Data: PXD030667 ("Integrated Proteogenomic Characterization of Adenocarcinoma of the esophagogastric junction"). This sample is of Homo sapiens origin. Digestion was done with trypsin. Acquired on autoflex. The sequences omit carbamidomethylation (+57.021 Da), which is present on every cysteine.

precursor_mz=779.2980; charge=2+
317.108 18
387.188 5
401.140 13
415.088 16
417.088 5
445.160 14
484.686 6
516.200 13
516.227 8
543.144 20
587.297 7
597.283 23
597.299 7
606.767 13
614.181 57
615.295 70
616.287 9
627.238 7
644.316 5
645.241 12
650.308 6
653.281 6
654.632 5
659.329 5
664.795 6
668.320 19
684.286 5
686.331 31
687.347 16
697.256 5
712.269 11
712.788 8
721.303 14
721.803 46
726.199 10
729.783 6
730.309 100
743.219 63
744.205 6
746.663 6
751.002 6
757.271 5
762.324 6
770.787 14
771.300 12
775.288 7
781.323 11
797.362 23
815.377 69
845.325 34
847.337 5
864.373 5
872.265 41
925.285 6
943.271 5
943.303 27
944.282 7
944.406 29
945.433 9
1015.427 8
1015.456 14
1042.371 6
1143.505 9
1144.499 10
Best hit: EKEEVAEEAQS(ph)GGD (secure, 99%)
PTMs: phosphorylation on S11
Calculated monoisotopic mass: 1556.5879 Da
Precursor mass error: -4.2 ppm
Protein match: Gamma-synuclein (SNCG, O76070)
Residues: 114-127
Measured neutral mass: 1556.581 Da
Stretches of unproven order: E1-E3, S11-G13
Peak labels:
317.108 18 y4-H3PO4
387.188 5 b3
401.140 13 unknown
415.088 16 y4
417.088 5 unknown
445.160 14 y5-H3PO4
484.686 6 unknown
516.200 13 y6-H3PO4
516.227 8 b4
543.144 20 y5
587.297 7 unknown
597.283 23 b5-H2O
597.299 7 unknown
606.767 13 b11-H3PO4^2
614.181 57 y6
615.295 70 b5
616.287 9 unknown
627.238 7 unknown
644.316 5 unknown
645.241 12 y7-H3PO4
650.308 6 unknown
653.281 6 unknown
654.632 5 unknown
659.329 5 unknown
664.795 6 unknown
668.320 19 b6-H2O
684.286 5 unknown
686.331 31 b6
687.347 16 unknown
697.256 5 unknown
712.269 11 unknown
712.788 8 b13^2
721.303 14 unknown
721.803 46 unknown
726.199 10 y7-NH3
729.783 6 unknown
730.309 100 prec-H3PO4^2
743.219 63 y7
744.205 6 unknown
746.663 6 unknown
751.002 6 unknown
757.271 5 unknown
762.324 6 unknown
770.787 14 prec-NH3^2
771.300 12 unknown
775.288 7 unknown
781.323 11 unknown
797.362 23 b7-H2O
815.377 69 b7
845.325 34 y9-H3PO4
847.337 5 unknown
864.373 5 unknown
872.265 41 y8
925.285 6 y9-H2O
943.271 5 unknown
943.303 27 y9
944.282 7 unknown
944.406 29 b8
945.433 9 unknown
1015.427 8 unknown
1015.456 14 b9
1042.371 6 y10
1143.505 9 b10
1144.499 10 b10 M+1